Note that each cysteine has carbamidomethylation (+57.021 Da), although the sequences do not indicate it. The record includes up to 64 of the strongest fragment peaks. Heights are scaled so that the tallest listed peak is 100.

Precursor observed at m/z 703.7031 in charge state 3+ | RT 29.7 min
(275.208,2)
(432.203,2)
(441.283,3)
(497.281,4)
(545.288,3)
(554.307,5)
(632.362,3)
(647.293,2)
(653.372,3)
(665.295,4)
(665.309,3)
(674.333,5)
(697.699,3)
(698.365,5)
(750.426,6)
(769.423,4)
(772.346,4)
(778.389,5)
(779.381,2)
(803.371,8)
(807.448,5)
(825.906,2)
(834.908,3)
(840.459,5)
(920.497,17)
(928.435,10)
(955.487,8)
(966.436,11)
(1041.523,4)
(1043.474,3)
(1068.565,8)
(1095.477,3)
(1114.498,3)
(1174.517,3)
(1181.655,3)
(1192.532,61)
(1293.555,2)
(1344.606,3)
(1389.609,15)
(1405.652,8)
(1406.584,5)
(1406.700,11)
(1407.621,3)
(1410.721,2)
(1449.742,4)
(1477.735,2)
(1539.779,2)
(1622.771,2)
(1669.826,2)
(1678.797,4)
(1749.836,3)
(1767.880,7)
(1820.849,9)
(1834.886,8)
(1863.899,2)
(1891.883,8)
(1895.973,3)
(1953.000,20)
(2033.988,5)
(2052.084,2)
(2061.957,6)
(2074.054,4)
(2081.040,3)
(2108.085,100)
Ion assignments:
- 275.208: y_2 +KK
- 632.362: y_5 +LED
- 769.423: y_6 +H
- 840.459: y_7 +A
- 955.487: y_8 +D
- 1068.565: y_9 +L
- 1181.655: y_10 +I
- 1410.721: y_12 +ND
- 1539.779: y_13 +E
- 834.908: y_14^2+ +E
- 1767.880: y_15 +V
- 1895.973: y_16 +K
- 1953.000: y_17 +G
- 441.283: b_5
- 928.435: b_9
- 1041.523: b_10 +I
- 1477.735: b_14
- 1834.886: b_17 +LED
- 825.906: y_14-H2O^2+
- 1449.742: a_14
- 697.699: p-H2O^3+
Peptide call: GVGKVEENDILDAHLEDKK, probability 99%
Modifications: none; Elemental formula: C90H149N25O33; Precursor error: +5.9 ppm; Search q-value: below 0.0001; Stretches of unproven order: G1-V2, N8-D9, L15-D17

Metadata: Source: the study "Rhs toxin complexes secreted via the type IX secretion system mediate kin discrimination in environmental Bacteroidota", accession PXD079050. Origin (species): Chryseobacterium nematophagum. Conditions of this sample: material: culture supernatant (secreted proteins); time: overnight culture; extract: TCA precipitation. The digestion used trypsin. The instrument was timsTOF HT.